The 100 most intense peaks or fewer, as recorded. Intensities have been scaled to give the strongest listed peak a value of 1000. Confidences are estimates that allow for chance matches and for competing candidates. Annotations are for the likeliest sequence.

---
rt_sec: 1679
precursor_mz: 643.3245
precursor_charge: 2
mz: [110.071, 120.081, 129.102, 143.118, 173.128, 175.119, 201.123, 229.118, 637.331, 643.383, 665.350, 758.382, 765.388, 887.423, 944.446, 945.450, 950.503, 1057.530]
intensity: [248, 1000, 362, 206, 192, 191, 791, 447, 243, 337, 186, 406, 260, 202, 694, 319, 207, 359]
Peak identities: 175.119 is y1; 201.123 is a2; 229.118 is b2; 758.382 is y6; 887.423 is y7; 944.446 is y8; 945.450 is y8 iso1; 1057.530 is y9
Peptide candidates:
#1 DLLGEYGYSLR - 0.99
Mods: none; Elemental formula: C58H88N14O19; Calculated mass: 1284.6350 Da; Precursor mass error: -0.4 ppm; Share of listed intensity explained: 51%; Bonds covered: 5 of 10

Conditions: Experimental condition: material: biological traces on historical clothing; extract: SDS-PAGE single band, trypsin digest. Protein digestion was performed with trypsin. Mass spectrometer used: Orbitrap Astral.